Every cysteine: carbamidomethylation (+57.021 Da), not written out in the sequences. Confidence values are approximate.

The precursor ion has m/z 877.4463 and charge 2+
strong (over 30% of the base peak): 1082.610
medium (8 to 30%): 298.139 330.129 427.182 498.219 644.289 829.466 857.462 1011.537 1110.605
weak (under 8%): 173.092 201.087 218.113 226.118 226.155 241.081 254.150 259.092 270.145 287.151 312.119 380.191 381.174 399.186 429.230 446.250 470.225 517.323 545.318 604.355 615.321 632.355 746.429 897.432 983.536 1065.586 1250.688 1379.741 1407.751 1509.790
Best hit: AAFRVSPQPGVPAEEAGA
Reliability: 0.90
Modifications: none
Chemical formula: C77H120N22O25
Error: -0.8 ppm
Explained intensity: 83%
Cleavages seen: 8 of 17
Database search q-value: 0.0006
Precursor neutral mass: 1752.878 Da
Order not shown by the fragments: A1-R4, P7-Q8, P9-G10, P12-E14, A16-A18
Peak assignments: 218.113 is y3, 644.289 is y7, 897.432 is y10, 446.250 is b4, 545.318 is b5, 632.355 is b6, 857.462 is b8, 1011.537 is b10, 1110.605 is b11, 1407.751 is b14, 615.321 is b6-17, 517.323 is a5, 604.355 is a6, 829.466 is a8, 983.536 is a10, 1082.610 is a11, 1379.741 is a14, 254.150 is internal-PGV, 298.139 is internal-PAE, 312.119 is internal-AEE-18, 330.129 is internal-AEE, 380.191 is internal-PQPG, 427.182 is internal-PAEE, 498.219 is internal-PAEEA

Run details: This sample is of Medicago x varia origin. Peptides from in vitro digestion extracted as in published meat-digestion protocol; identification by high-resolution LC-MS/MS (LTQ Orbitrap Velos, Q Exactive HF), label-free quantitation of peptidomic and proteomic data. No digest: the peptides were measured without adding a protease.